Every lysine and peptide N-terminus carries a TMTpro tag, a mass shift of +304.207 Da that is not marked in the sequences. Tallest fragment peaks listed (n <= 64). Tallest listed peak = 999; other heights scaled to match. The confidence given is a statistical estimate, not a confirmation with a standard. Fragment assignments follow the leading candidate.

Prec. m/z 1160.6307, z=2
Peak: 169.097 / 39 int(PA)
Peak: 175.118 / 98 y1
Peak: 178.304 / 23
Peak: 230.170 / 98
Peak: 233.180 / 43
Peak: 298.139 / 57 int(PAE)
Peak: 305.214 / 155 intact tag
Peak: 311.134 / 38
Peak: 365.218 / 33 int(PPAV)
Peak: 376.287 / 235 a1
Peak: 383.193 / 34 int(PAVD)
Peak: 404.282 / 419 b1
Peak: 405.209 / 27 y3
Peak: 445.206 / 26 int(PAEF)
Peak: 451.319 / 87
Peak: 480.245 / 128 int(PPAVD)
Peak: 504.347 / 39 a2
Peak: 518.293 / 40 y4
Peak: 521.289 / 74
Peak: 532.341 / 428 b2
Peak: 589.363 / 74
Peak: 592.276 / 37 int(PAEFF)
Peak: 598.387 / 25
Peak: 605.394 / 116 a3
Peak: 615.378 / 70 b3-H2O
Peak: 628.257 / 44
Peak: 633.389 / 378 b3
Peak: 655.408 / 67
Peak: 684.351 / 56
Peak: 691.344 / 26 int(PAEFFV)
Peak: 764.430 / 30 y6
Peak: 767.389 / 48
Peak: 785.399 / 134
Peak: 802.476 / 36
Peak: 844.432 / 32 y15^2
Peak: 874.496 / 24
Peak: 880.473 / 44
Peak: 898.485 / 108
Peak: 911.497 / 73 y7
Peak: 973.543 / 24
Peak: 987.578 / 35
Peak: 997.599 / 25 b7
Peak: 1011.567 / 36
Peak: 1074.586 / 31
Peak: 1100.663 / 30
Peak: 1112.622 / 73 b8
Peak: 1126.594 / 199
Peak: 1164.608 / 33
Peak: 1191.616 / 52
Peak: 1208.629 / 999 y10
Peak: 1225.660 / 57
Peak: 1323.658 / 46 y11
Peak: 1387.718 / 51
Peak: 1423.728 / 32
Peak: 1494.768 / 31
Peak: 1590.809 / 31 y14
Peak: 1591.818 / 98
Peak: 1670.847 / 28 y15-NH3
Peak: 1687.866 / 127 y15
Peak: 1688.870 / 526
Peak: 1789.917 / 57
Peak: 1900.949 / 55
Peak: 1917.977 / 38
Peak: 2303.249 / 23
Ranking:
1. VQTPPAVDPAEFFVLTER	0.99
PTMs: only the fixed ones | Molecular formula: C101[13C]7H167N23[15N]2O31 | Calculated monoisotopic mass: 2319.2435 Da | Precursor error: +1.4 ppm | Matched intensity: 61% | Bond coverage: 11 of 17 | Source protein: Small ribosomal subunit protein mS26 (Mrps26, Q80ZS3) | Position in protein: 42-59 | Observed mass: 2319.247 Da

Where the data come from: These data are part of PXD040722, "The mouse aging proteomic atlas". The material is from Mus musculus. Experimental condition: strain: C57BL/6J; genotype: wild type; mixed in run: ages 6, 15, 24 and 30 months. Protein cleavage by trypsin. The data come from Orbitrap Fusion Lumos.